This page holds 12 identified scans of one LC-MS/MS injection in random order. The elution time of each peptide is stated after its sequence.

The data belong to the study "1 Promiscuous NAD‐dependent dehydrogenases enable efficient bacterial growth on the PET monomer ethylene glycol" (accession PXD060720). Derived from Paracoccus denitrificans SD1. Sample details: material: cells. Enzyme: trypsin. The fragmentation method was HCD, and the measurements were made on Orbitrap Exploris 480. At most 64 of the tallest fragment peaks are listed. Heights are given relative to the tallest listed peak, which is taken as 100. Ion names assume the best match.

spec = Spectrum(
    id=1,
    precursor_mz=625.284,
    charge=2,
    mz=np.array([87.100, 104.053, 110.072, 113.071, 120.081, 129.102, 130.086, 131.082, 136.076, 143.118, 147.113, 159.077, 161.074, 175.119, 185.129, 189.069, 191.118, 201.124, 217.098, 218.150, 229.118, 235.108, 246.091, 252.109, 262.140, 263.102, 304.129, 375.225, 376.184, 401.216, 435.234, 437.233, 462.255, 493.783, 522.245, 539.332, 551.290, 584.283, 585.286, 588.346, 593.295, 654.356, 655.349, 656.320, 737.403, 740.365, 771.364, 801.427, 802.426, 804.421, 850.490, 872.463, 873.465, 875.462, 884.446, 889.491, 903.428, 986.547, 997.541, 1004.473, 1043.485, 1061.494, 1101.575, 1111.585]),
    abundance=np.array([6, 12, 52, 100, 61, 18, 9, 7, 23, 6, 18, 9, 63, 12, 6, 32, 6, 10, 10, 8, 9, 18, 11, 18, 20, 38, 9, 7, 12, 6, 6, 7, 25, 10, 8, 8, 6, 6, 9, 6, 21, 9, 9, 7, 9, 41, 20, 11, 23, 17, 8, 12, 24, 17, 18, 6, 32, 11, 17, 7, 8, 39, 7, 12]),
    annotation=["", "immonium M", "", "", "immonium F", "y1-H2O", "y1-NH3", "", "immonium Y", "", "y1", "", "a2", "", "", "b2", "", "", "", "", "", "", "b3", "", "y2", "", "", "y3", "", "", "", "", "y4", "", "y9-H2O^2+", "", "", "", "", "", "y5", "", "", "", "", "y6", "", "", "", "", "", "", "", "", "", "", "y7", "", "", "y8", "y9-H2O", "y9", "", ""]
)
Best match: GMGTYFMSIDK
Reliability: high
Probable co-eluting peptide: FDLAFDHLAAK [z=2] - y2 218.150, b2 263.102, b3 376.184, y5 539.332, y6 654.356, y7 801.427, y8 872.463
tR = 63.8 min

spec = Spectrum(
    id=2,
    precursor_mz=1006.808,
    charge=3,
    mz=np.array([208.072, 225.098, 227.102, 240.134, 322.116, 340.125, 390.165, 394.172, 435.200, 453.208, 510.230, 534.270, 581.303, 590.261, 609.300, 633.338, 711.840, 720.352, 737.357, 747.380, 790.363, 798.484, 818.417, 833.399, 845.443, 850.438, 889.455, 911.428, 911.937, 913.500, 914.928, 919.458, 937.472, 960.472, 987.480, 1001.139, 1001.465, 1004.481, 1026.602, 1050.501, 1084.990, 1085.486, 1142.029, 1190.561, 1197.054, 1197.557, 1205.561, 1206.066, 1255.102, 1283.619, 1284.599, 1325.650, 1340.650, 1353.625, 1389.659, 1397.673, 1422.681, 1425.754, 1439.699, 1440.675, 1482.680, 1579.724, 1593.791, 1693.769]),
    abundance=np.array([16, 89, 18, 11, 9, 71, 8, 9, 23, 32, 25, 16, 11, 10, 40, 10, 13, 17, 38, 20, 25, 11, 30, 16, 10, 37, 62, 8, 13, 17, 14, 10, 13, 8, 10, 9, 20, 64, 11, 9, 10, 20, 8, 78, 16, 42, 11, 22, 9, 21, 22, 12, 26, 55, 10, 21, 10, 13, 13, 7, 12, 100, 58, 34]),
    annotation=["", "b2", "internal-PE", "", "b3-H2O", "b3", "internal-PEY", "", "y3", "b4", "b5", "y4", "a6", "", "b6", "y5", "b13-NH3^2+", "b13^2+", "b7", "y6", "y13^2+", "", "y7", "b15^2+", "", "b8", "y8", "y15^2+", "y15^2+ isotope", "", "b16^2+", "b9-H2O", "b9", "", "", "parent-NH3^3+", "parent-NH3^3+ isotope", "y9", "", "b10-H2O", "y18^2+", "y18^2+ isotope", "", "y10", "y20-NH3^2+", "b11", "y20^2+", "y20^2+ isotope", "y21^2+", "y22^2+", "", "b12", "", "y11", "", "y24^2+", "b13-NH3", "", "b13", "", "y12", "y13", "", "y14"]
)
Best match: SHDLGVQISMEKNPEYWDAANVVMER
Reliability: high
tR = 75.6 min

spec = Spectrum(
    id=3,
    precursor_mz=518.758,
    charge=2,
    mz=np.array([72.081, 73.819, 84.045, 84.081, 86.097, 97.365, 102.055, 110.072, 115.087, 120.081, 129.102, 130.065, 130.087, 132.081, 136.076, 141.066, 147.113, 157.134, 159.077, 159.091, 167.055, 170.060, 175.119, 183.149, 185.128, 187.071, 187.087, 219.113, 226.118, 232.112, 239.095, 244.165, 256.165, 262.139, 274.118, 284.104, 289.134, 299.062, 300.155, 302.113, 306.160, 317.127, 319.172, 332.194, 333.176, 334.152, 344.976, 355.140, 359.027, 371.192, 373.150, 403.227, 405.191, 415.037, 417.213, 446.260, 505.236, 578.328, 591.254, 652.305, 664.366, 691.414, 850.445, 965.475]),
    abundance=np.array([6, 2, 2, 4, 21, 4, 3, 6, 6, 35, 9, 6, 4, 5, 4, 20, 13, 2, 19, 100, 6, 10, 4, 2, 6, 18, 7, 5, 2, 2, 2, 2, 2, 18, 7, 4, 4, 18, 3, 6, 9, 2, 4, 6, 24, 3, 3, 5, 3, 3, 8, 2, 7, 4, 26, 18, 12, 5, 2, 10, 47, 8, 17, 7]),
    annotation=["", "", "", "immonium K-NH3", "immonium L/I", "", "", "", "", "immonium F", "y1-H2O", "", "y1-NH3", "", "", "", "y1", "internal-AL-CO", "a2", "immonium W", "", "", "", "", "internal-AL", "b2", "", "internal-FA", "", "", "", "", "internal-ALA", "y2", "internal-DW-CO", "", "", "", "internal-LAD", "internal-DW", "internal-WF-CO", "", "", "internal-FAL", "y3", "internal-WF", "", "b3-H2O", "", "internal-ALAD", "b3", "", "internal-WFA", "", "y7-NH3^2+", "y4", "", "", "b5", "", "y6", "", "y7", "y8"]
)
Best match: ADWFALADK
Reliability: high
tR = 68.2 min

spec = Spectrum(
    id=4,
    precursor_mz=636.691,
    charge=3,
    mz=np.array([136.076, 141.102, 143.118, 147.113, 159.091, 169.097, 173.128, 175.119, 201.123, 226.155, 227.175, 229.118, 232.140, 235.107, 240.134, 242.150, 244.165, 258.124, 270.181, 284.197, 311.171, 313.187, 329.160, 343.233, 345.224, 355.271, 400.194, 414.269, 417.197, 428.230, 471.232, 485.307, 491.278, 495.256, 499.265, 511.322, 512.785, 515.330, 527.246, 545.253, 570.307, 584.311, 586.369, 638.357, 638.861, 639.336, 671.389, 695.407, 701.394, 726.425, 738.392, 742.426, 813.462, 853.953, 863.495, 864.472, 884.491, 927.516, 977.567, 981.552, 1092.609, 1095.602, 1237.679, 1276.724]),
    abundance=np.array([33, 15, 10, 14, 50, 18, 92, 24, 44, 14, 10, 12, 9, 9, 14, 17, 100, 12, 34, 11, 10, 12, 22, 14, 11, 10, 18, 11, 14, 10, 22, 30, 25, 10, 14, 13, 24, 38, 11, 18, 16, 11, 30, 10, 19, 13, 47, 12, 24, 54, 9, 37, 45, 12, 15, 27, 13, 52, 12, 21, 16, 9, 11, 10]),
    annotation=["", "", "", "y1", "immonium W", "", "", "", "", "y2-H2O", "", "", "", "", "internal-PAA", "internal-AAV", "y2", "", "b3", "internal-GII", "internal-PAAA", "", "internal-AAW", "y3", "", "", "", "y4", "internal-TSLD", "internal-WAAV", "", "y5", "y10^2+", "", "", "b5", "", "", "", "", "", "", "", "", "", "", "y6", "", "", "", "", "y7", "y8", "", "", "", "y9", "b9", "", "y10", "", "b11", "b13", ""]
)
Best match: VGIIQTSLDPAAAWAAVPK
Reliability: high
tR = 95.3 min

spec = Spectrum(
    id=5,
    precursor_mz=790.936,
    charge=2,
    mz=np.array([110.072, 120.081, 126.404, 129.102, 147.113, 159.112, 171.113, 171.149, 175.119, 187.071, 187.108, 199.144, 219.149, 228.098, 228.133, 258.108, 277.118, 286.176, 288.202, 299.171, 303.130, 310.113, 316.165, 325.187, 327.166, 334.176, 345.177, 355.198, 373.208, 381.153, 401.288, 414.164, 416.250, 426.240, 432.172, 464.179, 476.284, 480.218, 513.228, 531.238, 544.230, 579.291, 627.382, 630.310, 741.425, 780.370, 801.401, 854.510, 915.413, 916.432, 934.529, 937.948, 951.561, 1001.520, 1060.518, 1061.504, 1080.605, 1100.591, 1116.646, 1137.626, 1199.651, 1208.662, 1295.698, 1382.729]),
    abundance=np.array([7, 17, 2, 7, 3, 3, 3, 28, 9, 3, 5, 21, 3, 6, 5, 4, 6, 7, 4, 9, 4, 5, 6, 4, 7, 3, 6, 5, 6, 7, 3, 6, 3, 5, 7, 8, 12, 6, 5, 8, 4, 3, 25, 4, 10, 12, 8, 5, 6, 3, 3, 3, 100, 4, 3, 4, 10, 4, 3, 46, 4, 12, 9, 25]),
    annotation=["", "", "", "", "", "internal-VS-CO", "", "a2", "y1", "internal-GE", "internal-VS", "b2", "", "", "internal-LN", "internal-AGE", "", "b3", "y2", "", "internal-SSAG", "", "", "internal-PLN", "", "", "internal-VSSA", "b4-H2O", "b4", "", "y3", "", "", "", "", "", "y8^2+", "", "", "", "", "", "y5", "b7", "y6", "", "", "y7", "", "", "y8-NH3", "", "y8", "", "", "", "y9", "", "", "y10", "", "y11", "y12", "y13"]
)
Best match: VVSSAGEPLNPEIIR
Reliability: high
tR = 54.4 min

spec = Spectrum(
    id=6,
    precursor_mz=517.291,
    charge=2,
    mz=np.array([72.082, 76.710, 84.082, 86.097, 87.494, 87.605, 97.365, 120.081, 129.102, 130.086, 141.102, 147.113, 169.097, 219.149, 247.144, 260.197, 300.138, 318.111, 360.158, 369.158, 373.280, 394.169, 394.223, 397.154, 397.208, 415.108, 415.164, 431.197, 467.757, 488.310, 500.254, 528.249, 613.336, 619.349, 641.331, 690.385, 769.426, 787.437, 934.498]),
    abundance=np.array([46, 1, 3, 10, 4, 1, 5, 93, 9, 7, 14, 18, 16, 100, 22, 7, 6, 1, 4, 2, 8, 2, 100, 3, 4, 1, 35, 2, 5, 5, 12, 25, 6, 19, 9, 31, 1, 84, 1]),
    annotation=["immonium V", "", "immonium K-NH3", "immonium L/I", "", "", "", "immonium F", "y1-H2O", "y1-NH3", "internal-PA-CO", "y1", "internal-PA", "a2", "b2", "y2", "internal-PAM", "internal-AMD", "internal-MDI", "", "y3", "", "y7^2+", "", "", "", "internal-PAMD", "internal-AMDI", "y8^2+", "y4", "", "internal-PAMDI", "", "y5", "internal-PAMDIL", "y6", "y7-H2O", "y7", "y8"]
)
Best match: VFPAMDILK
Reliability: high
tR = 77.1 min

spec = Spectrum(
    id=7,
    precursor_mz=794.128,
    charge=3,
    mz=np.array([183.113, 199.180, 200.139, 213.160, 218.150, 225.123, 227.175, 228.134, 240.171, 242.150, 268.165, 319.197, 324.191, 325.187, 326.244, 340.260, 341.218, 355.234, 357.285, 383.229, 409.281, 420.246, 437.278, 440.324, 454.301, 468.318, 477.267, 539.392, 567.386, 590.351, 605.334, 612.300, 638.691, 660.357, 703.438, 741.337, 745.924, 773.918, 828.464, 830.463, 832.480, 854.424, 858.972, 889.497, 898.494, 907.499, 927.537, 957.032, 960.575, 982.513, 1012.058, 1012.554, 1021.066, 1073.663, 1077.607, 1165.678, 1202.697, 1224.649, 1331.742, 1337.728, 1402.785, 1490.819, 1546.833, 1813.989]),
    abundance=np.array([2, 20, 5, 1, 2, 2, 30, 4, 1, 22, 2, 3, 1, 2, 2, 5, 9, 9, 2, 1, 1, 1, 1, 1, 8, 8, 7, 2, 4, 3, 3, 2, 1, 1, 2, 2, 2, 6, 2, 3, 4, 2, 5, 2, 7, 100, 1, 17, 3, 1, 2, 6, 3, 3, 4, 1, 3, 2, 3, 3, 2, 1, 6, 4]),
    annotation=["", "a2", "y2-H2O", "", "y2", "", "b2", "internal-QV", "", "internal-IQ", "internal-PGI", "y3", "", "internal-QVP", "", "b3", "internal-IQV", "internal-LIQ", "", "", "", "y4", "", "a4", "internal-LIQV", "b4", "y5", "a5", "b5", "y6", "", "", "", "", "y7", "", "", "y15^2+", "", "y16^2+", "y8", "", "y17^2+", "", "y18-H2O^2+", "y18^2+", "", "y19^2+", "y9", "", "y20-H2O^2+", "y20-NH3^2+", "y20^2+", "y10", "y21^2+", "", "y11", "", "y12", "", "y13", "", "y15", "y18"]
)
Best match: ILIQVPGIGSAEELKELIGTTAK
Reliability: high
tR = 102.6 min

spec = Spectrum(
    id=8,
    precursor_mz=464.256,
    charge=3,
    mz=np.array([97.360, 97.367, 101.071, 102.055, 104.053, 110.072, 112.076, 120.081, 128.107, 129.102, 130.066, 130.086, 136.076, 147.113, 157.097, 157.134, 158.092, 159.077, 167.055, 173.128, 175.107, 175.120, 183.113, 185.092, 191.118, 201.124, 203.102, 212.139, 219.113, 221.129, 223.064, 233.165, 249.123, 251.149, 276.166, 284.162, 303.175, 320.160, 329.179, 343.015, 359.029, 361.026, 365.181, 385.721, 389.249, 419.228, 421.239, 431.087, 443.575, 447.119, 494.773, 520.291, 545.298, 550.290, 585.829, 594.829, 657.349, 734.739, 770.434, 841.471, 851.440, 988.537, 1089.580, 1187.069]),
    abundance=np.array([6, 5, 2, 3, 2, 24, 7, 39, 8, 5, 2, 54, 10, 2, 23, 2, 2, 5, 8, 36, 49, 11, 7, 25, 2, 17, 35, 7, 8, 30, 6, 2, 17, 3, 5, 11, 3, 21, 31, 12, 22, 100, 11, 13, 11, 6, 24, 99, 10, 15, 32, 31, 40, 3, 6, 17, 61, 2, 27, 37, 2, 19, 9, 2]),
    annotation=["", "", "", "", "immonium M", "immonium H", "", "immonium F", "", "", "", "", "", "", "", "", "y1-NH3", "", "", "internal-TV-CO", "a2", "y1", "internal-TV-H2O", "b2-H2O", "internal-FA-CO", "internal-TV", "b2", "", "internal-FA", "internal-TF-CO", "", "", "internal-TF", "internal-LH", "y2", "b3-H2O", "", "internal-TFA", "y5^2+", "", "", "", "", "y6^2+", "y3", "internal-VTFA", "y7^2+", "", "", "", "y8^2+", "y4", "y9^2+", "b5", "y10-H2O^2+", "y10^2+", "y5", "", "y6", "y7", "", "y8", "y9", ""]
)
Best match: TTVTFALHMLTR
Reliability: high
tR = 76.0 min

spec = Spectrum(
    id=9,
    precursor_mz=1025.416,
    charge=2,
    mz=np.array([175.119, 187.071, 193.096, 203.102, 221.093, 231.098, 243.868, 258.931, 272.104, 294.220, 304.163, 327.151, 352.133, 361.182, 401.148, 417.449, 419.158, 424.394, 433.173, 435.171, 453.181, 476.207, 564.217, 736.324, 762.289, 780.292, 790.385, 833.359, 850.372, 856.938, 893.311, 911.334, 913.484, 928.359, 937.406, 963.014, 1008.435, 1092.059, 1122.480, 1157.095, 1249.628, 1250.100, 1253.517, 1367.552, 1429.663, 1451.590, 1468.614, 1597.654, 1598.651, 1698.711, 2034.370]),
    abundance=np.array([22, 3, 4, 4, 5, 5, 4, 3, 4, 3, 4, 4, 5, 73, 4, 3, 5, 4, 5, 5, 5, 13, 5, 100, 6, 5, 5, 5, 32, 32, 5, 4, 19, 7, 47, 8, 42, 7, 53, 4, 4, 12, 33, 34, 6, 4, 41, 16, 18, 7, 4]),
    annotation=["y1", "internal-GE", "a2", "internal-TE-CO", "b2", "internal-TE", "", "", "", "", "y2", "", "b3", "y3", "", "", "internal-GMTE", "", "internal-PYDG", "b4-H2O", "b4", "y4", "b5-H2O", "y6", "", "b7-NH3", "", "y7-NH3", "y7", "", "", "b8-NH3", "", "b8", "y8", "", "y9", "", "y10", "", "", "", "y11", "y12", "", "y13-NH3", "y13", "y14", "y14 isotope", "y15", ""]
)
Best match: YGMTETNMNASNPYDGER
Reliability: high
tR = 37.5 min

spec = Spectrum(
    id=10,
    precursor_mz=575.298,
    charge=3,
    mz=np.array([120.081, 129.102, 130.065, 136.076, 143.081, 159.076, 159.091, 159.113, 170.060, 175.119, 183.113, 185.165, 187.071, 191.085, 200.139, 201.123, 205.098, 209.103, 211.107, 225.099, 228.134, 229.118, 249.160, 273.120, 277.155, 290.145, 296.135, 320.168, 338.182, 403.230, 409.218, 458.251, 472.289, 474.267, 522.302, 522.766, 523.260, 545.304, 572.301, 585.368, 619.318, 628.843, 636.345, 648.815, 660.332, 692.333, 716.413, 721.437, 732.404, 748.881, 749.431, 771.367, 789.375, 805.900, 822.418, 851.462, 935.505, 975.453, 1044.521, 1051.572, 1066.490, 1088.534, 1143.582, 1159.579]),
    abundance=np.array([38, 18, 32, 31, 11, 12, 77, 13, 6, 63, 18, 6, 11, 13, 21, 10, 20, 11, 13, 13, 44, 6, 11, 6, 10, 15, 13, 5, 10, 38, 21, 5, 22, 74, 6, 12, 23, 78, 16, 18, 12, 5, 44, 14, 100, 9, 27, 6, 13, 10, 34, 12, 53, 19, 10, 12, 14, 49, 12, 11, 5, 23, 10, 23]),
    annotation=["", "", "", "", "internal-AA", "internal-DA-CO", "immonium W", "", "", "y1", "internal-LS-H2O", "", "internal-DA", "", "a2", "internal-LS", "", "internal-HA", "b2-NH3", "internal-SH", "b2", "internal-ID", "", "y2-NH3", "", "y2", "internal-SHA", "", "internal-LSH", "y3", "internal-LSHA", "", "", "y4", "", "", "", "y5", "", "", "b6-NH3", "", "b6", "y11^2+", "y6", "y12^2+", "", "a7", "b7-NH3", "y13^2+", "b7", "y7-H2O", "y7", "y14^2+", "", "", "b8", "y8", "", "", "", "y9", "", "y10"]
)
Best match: INLSHALWEDAAIDR
Reliability: high
tR = 70.4 min

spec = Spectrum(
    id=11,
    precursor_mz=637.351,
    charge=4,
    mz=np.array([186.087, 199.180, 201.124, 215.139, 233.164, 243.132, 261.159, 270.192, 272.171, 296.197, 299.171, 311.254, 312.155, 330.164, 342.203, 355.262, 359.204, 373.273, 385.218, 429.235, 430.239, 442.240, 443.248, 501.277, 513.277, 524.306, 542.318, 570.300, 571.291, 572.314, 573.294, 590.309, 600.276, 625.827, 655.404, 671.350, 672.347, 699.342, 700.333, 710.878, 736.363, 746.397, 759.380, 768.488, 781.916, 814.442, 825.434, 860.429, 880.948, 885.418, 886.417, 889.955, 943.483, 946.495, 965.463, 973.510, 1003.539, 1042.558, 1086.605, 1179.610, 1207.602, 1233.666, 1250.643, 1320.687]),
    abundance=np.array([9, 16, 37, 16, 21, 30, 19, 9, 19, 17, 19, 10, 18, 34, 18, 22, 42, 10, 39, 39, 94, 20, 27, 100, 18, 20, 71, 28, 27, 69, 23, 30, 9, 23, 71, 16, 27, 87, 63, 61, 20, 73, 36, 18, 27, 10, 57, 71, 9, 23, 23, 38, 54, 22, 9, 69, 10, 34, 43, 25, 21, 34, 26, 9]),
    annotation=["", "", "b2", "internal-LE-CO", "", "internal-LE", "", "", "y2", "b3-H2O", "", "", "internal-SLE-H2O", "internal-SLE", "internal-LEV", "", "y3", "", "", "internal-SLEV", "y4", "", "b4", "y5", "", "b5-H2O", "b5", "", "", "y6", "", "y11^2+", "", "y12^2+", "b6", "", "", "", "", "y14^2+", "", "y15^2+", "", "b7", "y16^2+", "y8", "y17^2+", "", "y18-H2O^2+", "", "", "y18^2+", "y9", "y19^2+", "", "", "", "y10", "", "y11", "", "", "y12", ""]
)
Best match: ISLEVIIESAAGIAHVEEIAAASPR
Reliability: high
tR = 116.4 min

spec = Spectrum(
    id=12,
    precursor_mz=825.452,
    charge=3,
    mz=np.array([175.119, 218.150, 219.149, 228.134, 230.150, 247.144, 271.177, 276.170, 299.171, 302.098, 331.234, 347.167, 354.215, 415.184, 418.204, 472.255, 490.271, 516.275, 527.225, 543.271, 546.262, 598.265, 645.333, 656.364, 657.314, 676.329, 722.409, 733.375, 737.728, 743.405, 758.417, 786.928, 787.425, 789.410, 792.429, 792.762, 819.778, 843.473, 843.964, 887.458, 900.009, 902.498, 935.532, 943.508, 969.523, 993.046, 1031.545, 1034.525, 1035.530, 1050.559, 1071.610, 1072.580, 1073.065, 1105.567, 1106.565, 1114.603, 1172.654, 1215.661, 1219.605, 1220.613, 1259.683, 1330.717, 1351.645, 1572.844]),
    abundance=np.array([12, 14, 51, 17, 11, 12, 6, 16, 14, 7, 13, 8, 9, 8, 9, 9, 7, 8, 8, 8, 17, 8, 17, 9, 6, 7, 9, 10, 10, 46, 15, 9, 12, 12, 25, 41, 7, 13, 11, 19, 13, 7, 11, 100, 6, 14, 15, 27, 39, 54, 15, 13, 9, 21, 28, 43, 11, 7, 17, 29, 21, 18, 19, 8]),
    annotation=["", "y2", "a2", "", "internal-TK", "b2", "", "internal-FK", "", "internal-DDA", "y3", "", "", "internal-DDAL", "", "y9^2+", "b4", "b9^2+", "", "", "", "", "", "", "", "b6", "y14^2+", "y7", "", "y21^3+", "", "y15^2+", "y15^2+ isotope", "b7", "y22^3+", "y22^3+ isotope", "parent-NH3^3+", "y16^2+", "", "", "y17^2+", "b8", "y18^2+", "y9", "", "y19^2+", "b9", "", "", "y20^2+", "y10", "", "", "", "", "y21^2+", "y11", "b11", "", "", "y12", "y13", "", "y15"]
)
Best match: VFKDDALIELASTKPLSEADLAK
Reliability: high
tR = 81.1 min